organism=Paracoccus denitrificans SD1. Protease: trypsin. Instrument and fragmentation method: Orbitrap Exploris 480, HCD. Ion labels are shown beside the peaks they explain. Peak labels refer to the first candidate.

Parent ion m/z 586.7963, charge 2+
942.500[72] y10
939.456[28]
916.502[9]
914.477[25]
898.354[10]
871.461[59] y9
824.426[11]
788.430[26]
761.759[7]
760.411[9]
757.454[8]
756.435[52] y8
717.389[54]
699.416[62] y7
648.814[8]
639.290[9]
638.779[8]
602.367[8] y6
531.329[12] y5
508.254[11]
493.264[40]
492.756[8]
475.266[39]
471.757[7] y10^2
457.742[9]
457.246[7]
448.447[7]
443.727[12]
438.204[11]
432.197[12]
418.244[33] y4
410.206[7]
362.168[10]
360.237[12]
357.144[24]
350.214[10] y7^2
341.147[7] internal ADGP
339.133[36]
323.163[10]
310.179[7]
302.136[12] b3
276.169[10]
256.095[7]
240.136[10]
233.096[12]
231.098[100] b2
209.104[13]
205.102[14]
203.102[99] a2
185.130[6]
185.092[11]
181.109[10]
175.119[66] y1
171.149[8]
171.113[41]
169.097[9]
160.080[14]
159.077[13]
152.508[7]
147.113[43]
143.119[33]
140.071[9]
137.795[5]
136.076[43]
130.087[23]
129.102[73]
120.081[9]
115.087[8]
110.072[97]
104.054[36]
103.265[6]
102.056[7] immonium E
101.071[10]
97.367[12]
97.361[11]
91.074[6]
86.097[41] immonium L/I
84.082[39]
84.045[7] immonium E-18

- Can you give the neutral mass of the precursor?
  Taking the proton mass 1.00728 off the m/z and then multiplying by 2 gives 1171.578 Da.

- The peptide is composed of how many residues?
  The peptide has 12 residues.

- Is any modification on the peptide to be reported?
  No, there is none to report.

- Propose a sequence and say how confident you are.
  TEADGPALATAR
Estimated probability: 0.99

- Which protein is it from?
  Alpha-2-macroglobulin domain protein (Pden_2364, A1B4L0), residues 691 to 702.

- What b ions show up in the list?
  b2 and b3.

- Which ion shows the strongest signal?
  The peak at m/z 231.098 belongs to b2, i.e. the first 2 residues (TE), charge 1+.

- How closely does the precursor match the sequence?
  -4.5 ppm, based on a calculated m/z of 586.7989.